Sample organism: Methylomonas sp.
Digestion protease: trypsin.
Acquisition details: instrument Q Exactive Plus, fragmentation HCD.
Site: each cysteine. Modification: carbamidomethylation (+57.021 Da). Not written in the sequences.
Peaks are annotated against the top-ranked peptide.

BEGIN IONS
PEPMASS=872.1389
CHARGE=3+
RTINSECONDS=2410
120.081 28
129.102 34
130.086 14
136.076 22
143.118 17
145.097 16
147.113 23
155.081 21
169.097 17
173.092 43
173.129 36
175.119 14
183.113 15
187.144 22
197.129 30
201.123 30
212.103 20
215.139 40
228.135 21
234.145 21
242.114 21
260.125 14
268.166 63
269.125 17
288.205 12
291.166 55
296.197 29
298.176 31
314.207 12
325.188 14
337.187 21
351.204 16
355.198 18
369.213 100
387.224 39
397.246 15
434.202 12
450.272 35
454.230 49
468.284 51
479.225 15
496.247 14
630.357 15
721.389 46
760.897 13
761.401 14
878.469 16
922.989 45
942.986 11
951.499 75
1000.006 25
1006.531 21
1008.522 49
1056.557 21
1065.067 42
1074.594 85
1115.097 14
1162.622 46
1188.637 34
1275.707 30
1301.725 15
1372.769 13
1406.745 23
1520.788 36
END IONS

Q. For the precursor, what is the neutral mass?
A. In daltons, 2613.395, from (m/z − 1.00728) × 3.

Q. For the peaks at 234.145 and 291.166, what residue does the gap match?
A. Observed difference: 57.021. Matching residue: glycine (G). Residue mass: 57.021.

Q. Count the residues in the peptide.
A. Peptide length = 25 residues.

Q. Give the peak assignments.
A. y1-H2O (129.102); y1-NH3 (130.086); Y immonium (136.076); a2 (145.097); y1 (147.113); b2-H2O (155.081); b2 (173.092); int. TV-CO (173.129); int. TV-H2O (183.113); int. TL-CO (187.144); int. TL-H2O (197.129); int. TV (201.123); int. PN (212.103); int. TL (215.139); int. LN (228.135); y2 (234.145); b3-H2O (268.166); int. NGP (269.125); y3 (291.166); int. LTV-H2O (296.197); int. LTV (314.207); int. PNL (325.188); b4-H2O (369.213); b4 (387.224); y4 (454.230); b5-H2O (468.284); y7 (721.389); y14(2+) (760.897); y14(2+) 13C (761.401); y17(2+) (922.989); y18-NH3(2+) (942.986); y18(2+) (951.499); y19-NH3(2+) (1000.006); y9 (1006.531); y19(2+) (1008.522); y20-NH3(2+) (1056.557); y20(2+) (1065.067); y11 (1162.622); y12 (1275.707); y13 (1406.745); y14 (1520.788)

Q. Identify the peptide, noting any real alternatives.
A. ATLTVLNGPNLNMLGVREPGLYGSK
Posterior probability: 99%